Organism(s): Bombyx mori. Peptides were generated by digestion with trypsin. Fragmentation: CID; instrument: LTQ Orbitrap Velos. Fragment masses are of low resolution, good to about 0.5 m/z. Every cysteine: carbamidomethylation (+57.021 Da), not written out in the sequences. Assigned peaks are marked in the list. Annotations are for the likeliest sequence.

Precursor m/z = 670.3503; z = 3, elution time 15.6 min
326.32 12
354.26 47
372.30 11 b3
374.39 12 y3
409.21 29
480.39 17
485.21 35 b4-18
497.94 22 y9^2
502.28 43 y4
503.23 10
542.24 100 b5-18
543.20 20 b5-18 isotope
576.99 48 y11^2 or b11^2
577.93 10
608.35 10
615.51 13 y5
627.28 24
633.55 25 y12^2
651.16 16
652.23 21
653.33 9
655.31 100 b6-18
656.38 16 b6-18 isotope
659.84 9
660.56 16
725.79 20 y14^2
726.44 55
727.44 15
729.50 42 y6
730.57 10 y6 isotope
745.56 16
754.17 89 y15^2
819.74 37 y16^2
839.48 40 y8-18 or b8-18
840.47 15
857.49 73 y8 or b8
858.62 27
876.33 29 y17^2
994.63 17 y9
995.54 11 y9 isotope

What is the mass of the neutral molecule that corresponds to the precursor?
Take the m/z, subtract 1.00728, multiply what remains by 3, and you get 2008.029 Da.

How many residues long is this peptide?
Residue count: 19.

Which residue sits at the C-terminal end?
Arginine, symbol R.

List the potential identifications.
#1 EELMGLAIGTHGANIQQAR, confident

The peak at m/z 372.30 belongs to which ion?
The ion observed at m/z 372.30 is b3. It represents the first 3 residues (EEL), charge 1+.

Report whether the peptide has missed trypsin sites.
Count: 0.